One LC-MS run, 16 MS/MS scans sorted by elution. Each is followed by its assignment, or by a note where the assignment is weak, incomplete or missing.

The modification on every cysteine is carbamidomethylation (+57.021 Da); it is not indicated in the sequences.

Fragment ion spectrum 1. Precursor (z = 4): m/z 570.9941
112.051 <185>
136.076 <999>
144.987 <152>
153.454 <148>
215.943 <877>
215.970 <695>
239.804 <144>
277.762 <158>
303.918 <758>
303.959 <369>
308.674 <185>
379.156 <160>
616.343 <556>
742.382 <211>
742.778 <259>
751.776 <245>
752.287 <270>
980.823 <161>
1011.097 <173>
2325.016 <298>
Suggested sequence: MDNHRDSENSGDSGYPSEKR
Confidence in the match: 0.60
Neutral mass: 2279.947 Da
Fragment ions:
- y5+, 616.343
- y5++, 308.674
- b14++, 751.776
- b6-NH3+, 752.287
- b14-H2O++, 742.778
- immonium Y, 136.076

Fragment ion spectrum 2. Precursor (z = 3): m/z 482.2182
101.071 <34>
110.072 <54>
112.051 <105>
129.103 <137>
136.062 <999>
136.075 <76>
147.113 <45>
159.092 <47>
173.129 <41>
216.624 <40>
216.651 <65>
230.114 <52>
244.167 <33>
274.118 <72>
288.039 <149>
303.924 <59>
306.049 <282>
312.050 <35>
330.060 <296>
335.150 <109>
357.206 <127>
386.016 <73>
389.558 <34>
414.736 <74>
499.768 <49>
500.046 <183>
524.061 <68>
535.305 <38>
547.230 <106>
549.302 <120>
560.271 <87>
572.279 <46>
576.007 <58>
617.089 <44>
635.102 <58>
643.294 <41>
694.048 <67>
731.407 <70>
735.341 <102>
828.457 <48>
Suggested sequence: WNRGEPSAPDCR
Confidence in the match: 0.90
Matched intensity: 9%
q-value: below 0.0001
Neutral mass: 1443.633 Da
Fragment ions:
- y2+, 335.150
- y4+, 547.230
- y4++, 274.118
- b5+, 643.294
- immonium W, 159.092

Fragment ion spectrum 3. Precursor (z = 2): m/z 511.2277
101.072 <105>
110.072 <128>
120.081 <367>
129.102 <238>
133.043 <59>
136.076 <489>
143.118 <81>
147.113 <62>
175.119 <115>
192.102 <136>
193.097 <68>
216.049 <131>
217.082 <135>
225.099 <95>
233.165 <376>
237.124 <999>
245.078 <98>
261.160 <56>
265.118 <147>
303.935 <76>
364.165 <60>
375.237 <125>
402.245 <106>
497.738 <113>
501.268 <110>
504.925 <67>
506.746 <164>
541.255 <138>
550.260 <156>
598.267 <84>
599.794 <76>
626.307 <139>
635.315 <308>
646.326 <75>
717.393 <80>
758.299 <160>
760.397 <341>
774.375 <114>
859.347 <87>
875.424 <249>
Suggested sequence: DEEFPEQK
Confidence in the match: 0.90
Matched intensity: 17%
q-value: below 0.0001
Neutral mass: 1020.441 Da
Fragment ions:
- y1+, 147.113
- y4+, 501.268
- b2+, 245.078
- y1-H2O+, 129.102
- a2+, 217.082
- immonium Q, 101.072
- immonium F, 120.081
Likely also present: YTCSFCGK [z=2] - b2+ 265.118, y3+ 364.165, y5+ 598.267, y6+ 758.299, y7+ 859.347

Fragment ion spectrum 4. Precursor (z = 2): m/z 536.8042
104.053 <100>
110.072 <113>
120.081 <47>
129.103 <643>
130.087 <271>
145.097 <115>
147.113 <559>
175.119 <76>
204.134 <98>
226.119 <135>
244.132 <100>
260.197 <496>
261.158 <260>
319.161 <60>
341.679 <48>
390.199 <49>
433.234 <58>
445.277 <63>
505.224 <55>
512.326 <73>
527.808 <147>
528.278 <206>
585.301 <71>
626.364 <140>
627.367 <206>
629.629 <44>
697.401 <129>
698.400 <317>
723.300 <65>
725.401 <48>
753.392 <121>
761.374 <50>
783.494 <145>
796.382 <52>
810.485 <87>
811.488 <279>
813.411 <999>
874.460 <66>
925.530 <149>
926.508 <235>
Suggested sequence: RLLEGEDIK
Confidence in the match: 0.90
Matched intensity: 43%
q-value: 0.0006
Neutral mass: 1071.594 Da
Fragment ions:
- y1+, 147.113
- y2+, 260.197
- b7+, 813.411
- y1-H2O+, 129.103
- y1-NH3+, 130.087
- b7-NH3+, 796.382
Likely also present: RQIIDAINK [z=2] - y2+ 261.158, y4+ 445.277, b5+ 626.364, b6+ 697.401, b7+ 810.485

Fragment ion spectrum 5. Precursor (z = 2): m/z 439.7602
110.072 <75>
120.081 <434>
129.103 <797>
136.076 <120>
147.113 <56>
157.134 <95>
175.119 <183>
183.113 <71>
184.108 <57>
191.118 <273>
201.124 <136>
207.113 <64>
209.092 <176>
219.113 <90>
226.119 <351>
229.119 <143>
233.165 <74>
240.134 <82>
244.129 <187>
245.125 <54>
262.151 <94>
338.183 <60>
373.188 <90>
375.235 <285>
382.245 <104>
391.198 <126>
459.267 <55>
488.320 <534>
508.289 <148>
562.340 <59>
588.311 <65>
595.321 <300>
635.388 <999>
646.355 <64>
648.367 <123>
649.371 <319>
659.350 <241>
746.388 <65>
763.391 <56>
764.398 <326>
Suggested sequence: DKFLISR
Confidence in the match: 0.70
Other candidates: DKFIISR 0.30
Neutral mass: 877.506 Da
Fragment ions for the leading candidate:
- y1+, 175.119
- y2+, 262.151
- y3+, 375.235
- y4+, 488.320
- y5+, 635.388
- y6++, 382.245
- b2+, 244.129
- b3+, 391.198
- y2-NH3+, 245.125
- b2-H2O+, 226.119
- b3-H2O+, 373.188
- internal IS-H2O, 183.113
- internal IS, 201.124
- immonium F, 120.081

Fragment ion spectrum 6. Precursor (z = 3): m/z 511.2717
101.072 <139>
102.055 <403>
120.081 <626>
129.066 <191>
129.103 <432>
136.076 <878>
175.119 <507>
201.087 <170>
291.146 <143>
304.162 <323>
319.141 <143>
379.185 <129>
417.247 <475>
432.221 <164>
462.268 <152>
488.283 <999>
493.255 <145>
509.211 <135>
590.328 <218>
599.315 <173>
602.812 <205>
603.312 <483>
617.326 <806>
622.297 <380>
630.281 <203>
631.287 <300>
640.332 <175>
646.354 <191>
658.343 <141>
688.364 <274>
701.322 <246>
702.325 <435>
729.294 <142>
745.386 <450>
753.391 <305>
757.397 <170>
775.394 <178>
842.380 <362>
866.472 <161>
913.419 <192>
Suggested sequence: KDEIATVETINNGK
Confidence in the match: 0.90
Matched intensity: 14%
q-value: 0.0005
Neutral mass: 1530.793 Da
Fragment ions:
- y4+, 432.221
- y6+, 646.354
- y7+, 775.394
- b6+, 658.343
- y1-H2O+, 129.103
- b6-H2O+, 640.332
- immonium E, 102.055
Likely also present: IGGHGAEYGAEALER [z=3] - y1+ 175.119, y2+ 304.162, y3+ 417.247, y4+ 488.283, b6+ 493.255, y5+ 617.326, b7+ 622.297, y6+ 688.364, y7+ 745.386, b9+ 842.380, b10+ 913.419

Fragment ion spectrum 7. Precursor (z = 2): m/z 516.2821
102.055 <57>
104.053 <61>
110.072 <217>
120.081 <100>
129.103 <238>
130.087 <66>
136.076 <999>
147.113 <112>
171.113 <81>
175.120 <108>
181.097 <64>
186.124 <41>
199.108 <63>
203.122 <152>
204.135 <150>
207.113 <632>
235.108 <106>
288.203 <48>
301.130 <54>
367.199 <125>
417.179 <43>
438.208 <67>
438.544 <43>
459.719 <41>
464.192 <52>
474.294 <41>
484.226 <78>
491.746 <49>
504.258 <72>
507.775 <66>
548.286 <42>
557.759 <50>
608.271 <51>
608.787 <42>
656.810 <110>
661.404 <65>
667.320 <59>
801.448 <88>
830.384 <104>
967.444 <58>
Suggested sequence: MVDQQLLGK
Confidence in the match: 0.90
Matched intensity: 21%
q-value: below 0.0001
Neutral mass: 1030.550 Da
Fragment ions:
- y1+, 147.113
- y2+, 204.135
- y7+, 801.448
- y1-H2O+, 129.103
- y1-NH3+, 130.087
- y2-H2O+, 186.124
- a2+, 203.122
- precursor-NH3++, 507.775
- immonium M, 104.053
Likely also present: AYPTFHYYHYGK [z=3] - b2+ 235.108, y3+ 367.199, y4+ 504.258, y5+ 667.320, y6+ 830.384, y7+ 967.444

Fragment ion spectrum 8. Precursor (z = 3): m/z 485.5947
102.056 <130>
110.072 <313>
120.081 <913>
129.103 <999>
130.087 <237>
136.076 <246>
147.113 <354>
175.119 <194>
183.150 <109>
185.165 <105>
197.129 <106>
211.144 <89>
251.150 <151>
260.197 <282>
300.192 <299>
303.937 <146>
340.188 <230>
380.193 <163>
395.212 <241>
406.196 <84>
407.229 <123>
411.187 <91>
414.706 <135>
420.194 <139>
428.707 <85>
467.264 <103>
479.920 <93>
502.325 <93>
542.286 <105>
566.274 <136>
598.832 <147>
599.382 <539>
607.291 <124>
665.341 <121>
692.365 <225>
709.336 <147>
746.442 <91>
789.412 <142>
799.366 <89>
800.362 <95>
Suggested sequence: KCYEKFPLELK
Confidence in the match: 0.99
Matched intensity: 62%
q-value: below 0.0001
Neutral mass: 1453.762 Da
Fragment ions:
- y1+, 147.113
- y2+, 260.197
- y4+, 502.325
- y5+, 599.382
- y5++, 300.192
- y6+, 746.442
- b5+, 709.336
- b6++, 428.707
- y1-H2O+, 129.103
- y1-NH3+, 130.087
- b6-NH3++, 420.194
- precursor-NH3+++, 479.920
- internal PL-CO, 183.150
- internal PL, 211.144
- internal PLE, 340.188
- immonium E, 102.056
- immonium F, 120.081
- immonium Y, 136.076
Likely also present: IHEWVPPSTPYK [z=3] - b2+ 251.150, b3+ 380.193, y3+ 407.229, b4+ 566.274, b5+ 665.341, y6+ 692.365, y7+ 789.412

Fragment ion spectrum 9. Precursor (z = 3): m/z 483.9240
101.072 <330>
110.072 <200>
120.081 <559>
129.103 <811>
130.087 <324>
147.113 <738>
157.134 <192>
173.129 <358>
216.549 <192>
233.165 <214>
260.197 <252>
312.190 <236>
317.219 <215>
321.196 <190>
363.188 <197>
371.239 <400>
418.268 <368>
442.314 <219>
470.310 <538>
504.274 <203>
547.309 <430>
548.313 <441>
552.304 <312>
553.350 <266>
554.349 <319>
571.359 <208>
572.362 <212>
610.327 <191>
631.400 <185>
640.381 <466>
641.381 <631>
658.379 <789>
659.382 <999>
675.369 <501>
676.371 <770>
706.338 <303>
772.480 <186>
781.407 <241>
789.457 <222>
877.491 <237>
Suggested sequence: KAGEGLDQVYELK
Confidence in the match: 0.90
Matched intensity: 20%
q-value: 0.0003
Neutral mass: 1448.750 Da
Fragment ions:
- y1+, 147.113
- y2+, 260.197
- y4+, 552.304
- y8++, 504.274
- y1-H2O+, 129.103
- y1-NH3+, 130.087
- immonium Q, 101.072
Likely also present: RLTVTSLQETGLK [z=3] - y3+ 317.219, b3+ 371.239, y4+ 418.268, b4+ 470.310, y5+ 547.309, b5+ 571.359, y6+ 675.369

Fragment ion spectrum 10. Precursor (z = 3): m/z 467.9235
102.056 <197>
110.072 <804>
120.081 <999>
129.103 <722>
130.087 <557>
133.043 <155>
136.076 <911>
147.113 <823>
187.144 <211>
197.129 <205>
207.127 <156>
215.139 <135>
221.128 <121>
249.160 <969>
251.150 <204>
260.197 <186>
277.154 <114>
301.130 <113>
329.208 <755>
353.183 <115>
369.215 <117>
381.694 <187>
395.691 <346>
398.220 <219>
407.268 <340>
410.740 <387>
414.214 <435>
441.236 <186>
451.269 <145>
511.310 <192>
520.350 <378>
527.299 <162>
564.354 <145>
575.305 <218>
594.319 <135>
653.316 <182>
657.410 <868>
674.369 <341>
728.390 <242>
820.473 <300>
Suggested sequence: TLRVEEVEDAIK
Confidence in the match: 0.90
Matched intensity: 28%
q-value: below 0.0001
Neutral mass: 1400.749 Da
Fragment ions:
- y1+, 147.113
- y2+, 260.197
- y5+, 575.305
- y6+, 674.369
- y10++, 594.319
- b2+, 215.139
- b6+, 728.390
- y1-H2O+, 129.103
- y1-NH3+, 130.087
- b2-H2O+, 197.129
- a2+, 187.144
- immonium E, 102.056
Likely also present: LYHLFLK [z=2] - b2+ 277.154, y3+ 407.268, b3+ 414.214, y4+ 520.350, b4+ 527.299, y5+ 657.410, y6+ 820.473

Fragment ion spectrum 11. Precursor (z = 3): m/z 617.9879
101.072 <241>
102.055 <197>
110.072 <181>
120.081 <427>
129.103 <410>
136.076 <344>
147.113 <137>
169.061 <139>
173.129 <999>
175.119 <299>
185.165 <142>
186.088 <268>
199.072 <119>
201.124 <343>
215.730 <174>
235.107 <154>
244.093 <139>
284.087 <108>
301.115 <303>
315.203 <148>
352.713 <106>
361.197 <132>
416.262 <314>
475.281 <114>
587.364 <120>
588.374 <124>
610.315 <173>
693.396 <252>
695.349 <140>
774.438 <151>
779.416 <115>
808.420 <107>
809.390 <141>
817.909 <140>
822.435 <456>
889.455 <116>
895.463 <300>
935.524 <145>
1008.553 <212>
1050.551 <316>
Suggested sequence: SLQDTAEVLSLENHPAK
Confidence in the match: 0.99
Matched intensity: 43%
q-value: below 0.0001
Neutral mass: 1850.942 Da
Fragment ions:
- y1+, 147.113
- y3+, 315.203
- y6+, 695.349
- y7+, 808.420
- y8+, 895.463
- y9+, 1008.553
- b2+, 201.124
- b15++, 817.909
- y1-H2O+, 129.103
- y11-NH3++, 610.315
- b15-NH3++, 809.390
- a2+, 173.129
- immonium Q, 101.072
- immonium E, 102.055
- immonium H, 110.072

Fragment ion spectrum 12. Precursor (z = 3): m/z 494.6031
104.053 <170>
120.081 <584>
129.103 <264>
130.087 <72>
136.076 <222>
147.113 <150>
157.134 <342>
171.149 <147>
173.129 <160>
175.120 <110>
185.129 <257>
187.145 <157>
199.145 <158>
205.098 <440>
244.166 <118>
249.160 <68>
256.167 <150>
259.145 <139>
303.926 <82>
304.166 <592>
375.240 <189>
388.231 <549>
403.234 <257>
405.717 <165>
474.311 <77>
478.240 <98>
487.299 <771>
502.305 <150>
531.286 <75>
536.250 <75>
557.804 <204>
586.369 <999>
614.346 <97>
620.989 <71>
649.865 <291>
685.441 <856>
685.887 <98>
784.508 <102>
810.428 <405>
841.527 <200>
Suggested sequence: LGMVSAIPSGHVWK
Confidence in the match: 0.60
Neutral mass: 1480.787 Da
Fragment ions:
- y1+, 147.113
- y7+, 810.428
- y7++, 405.717
- y1-H2O+, 129.103
- y1-NH3+, 130.087
- immonium M, 104.053
Likely also present: FGVVVVGVGR [z=2] - y1+ 175.120, b2+ 205.098, b3+ 304.166, y4+ 388.231, b4+ 403.234, y5+ 487.299, b5+ 502.305, y6+ 586.369, y7+ 685.441, y8+ 784.508, y9+ 841.527

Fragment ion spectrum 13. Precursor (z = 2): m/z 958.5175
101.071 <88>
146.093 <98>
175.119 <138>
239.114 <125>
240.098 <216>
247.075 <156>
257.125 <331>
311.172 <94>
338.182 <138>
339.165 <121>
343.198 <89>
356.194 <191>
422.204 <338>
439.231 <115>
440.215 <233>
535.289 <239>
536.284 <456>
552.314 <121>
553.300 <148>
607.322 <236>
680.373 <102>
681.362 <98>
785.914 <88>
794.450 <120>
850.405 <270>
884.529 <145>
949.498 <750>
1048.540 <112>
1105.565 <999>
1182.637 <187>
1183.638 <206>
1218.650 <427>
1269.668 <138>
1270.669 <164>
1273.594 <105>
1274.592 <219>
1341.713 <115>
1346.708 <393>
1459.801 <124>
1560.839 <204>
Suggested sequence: QQVTLQIGVVNEAPYTR
Confidence in the match: 0.99
Matched intensity: 67%
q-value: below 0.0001
Neutral mass: 1915.020 Da
Fragment ions:
- y1+, 175.119
- y3+, 439.231
- y4+, 536.284
- y5+, 607.322
- y7+, 850.405
- y9+, 1048.540
- y10+, 1105.565
- y11+, 1218.650
- y12+, 1346.708
- y13+, 1459.801
- y14+, 1560.839
- b2+, 257.125
- b3+, 356.194
- y3-NH3+, 422.204
- b2-H2O+, 239.114
- b2-NH3+, 240.098
- b3-H2O+, 338.182
- b3-NH3+, 339.165
- b4-NH3+, 440.215
- b5-H2O+, 552.314
- b5-NH3+, 553.300
- b6-H2O+, 680.373
- b6-NH3+, 681.362
- a1+, 101.071
- internal TLQ, 343.198

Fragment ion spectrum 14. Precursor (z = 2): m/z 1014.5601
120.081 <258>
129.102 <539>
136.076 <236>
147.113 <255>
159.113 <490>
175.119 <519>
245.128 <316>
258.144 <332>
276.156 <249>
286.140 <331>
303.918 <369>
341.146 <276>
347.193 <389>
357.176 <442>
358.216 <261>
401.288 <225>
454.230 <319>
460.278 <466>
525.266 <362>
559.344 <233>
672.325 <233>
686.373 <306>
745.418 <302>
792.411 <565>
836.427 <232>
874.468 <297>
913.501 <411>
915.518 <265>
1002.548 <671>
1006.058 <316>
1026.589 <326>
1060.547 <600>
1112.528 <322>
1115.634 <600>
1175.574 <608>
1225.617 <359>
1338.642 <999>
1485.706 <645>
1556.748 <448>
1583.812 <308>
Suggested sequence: KLELSDNIISGGLEVLAEK
Confidence in the match: 0.90
Matched intensity: 37%
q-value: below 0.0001
Neutral mass: 2027.106 Da
Fragment ions:
- y1+, 147.113
- y2+, 276.156
- y3+, 347.193
- y4+, 460.278
- y5+, 559.344
- y9+, 915.518
- y10+, 1002.548
- y11+, 1115.634
- b6+, 686.373
- b8+, 913.501
- b9+, 1026.589
- y1-H2O+, 129.102
- y2-H2O+, 258.144
- precursor-NH3++, 1006.058
- internal GGLE, 357.176

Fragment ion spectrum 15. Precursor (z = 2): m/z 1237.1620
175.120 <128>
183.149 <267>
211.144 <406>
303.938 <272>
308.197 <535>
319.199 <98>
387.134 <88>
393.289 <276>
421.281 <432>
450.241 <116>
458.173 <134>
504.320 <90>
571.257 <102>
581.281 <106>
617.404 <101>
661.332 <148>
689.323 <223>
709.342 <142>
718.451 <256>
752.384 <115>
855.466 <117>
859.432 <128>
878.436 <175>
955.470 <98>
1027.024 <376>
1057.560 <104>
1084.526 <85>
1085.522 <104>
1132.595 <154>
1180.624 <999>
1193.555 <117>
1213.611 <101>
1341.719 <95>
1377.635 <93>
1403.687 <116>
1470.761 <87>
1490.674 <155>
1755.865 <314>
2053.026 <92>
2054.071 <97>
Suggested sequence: LPPLPVTPGMEGAGVVVAVGEGVGDR
Confidence in the match: 0.90
Matched intensity: 69%
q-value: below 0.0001
Neutral mass: 2472.309 Da
Fragment ions:
- y1+, 175.120
- y7+, 689.323
- y9+, 859.432
- y11+, 1057.560
- y15+, 1341.719
- y16+, 1470.761
- y19+, 1755.865
- y19++, 878.436
- y22+, 2053.026
- y22++, 1027.024
- y25++, 1180.624
- b2+, 211.144
- b3+, 308.197
- b4+, 421.281
- b6+, 617.404
- b7+, 718.451
- b11+, 1132.595
- a2+, 183.149
- a4+, 393.289
- internal PPLPV, 504.320

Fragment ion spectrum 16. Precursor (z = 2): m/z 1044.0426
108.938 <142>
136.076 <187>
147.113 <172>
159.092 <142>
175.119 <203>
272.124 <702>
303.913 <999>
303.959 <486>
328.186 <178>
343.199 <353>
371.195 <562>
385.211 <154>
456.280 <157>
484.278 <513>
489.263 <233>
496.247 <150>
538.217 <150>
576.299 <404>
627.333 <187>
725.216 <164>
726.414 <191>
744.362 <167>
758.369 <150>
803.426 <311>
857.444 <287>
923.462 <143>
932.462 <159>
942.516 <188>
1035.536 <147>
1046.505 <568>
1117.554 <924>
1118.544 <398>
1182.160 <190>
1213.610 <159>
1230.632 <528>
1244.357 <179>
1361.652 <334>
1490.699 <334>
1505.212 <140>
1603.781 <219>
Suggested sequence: GVDVIIEMLANENLSNDLK
Confidence in the match: 0.99
Matched intensity: 62%
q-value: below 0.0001
Neutral mass: 2086.071 Da
Fragment ions:
- y1+, 147.113
- y4+, 489.263
- y5+, 576.299
- y7+, 803.426
- y8+, 932.462
- y9+, 1046.505
- y10+, 1117.554
- y11+, 1230.632
- y12+, 1361.652
- y13+, 1490.699
- y14+, 1603.781
- b3+, 272.124
- b4+, 371.195
- b5+, 484.278
- b7+, 726.414
- b8+, 857.444
- y11-NH3+, 1213.610
- a4+, 343.199
- a5+, 456.280
- precursor-NH3++, 1035.536
- internal DVI, 328.186

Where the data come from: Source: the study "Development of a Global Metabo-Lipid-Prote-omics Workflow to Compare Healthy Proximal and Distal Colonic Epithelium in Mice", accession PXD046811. The analysed material came from Mus musculus. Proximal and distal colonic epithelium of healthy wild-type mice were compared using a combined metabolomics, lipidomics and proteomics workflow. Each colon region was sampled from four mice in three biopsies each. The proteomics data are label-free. Experimental condition: genotype: wild type; health: healthy. The peptides come from proteins digested with trypsin. MS2 spectra: HCD, acquired on Q Exactive HF-X.